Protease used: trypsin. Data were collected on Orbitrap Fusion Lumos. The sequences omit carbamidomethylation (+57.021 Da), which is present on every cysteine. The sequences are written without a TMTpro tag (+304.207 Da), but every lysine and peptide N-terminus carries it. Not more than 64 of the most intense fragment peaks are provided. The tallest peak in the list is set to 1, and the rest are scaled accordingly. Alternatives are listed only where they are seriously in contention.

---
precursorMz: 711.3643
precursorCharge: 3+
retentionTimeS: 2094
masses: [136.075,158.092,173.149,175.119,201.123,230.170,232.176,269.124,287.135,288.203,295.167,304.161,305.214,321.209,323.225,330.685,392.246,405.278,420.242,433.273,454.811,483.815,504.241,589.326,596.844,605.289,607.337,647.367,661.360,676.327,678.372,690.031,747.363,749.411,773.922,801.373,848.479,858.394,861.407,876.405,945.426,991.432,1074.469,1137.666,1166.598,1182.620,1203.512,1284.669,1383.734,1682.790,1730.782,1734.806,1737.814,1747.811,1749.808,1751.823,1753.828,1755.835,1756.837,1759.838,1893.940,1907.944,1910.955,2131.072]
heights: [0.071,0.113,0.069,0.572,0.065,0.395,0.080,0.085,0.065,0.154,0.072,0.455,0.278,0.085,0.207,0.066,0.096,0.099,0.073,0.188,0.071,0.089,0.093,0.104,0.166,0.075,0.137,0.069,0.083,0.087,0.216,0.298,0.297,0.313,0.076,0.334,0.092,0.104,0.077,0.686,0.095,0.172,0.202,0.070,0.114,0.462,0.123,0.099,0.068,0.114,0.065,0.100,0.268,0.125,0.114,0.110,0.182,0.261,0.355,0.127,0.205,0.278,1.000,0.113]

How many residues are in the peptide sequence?
Number of residues: 13.

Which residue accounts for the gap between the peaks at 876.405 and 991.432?
The observed gap, 115.027, agrees with the residue mass of aspartate (D), 115.027.

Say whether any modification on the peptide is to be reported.
Yes. Modification(s): oxidation on M4.

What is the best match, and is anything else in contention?
* QKEM[Oxidation]DEAATAEER	99%

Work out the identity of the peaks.
y1-NH3 at 158.092, y1 at 175.119, y2-NH3 at 287.135, y2 at 304.161, cleaved tag at 305.214, a1 at 405.278, b1 at 433.273, y4 at 504.241, y5 at 605.289, y6 at 676.327, prec-CH4SO^3 at 690.031, y7 at 747.363, y8-H2O at 858.394, y8 at 876.405, y9 at 991.432, y10-CH4SO at 1074.469, y11-CH4SO at 1203.512, y12-NH3 at 1682.790